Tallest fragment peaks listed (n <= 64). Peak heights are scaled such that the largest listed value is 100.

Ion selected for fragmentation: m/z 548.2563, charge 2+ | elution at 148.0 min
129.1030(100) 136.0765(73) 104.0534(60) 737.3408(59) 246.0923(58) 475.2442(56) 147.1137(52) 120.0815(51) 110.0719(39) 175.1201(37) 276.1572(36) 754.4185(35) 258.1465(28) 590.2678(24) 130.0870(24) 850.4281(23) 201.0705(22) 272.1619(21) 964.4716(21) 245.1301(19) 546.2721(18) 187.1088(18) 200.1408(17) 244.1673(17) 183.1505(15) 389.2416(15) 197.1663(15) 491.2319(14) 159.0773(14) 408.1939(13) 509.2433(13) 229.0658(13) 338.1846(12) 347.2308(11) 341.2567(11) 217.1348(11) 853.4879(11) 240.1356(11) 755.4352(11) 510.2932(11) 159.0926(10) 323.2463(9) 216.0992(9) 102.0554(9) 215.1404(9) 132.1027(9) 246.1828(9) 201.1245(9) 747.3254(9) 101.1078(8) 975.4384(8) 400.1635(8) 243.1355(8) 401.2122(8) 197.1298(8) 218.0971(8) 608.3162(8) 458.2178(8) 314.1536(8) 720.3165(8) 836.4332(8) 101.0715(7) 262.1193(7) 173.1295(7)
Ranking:
* MNIFDHYR (prob. 0.99)
Modifications: none | Mass error: +1.2 ppm | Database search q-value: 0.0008
Peaks accounted for:
imm(Y)	136.0765
imm(M)	104.0534
y5	737.3408
b2	246.0923
y3	475.2442
imm(F)	120.0815
imm(H)	110.0719
y1	175.1201
y4	590.2678
y6	850.4281
y7	964.4716
b2-NH3	229.0658
y2	338.1846
int(FDH)	400.1635
a2	218.0971
y3-NH3	458.2178
y5-NH3	720.3165

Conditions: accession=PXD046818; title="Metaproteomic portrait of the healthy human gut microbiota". The sample: organism: human gut metagenome; material: feces; clinical group: healthy. The peptides come from proteins digested with trypsin. MS2 spectra: HCD, acquired on orbitrap.